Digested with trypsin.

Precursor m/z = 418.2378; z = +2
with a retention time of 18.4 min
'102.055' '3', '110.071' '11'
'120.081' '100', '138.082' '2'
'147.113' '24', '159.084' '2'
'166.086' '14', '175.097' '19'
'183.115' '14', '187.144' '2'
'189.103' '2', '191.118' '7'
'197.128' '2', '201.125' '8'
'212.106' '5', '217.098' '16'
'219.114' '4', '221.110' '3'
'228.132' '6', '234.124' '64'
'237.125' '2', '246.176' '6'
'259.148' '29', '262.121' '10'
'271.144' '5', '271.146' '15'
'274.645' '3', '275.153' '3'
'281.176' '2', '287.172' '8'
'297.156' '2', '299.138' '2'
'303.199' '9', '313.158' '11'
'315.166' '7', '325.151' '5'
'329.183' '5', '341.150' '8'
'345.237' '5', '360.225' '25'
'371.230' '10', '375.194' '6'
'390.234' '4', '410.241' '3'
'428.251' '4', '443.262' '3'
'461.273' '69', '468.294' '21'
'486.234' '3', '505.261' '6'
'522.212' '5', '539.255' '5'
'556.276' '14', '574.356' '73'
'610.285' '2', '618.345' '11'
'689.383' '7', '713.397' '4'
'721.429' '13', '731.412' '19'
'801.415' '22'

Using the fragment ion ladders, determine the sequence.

For precursor m/z 418.2378 and charge 2+: neutral mass 834.461 Da.

In the y series, reading runs from the C-terminus and begins at water plus a proton (19.018):
y1 147.113: +128.095 = K
y2 246.176: +99.063 = V
y3 303.199: +57.023 = G
y4 360.225: +57.026 = G
y5 461.273: +101.048 = T
y6 574.356: +113.083 = L/I
y7 721.429: +147.073 = F
From the last y ion to the whole peptide (MH+): 114.04 = N

The peptide comes out as NFLTGGVK, calculated mass 834.460 Da. These steps cannot tell L from I.

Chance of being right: 99%
Fragment annotation: {"120.08": "Imm-F", "147.11": "y1", "234.12": "a2", "246.18": "y2", "262.12": "b2", "303.20": "y3", "315.17": "int TGGV", "329.18": "int LTGG", "360.23": "y4", "443.26": "y5-18", "461.27": "y5", "574.36": "y6", "721.43": "y7"}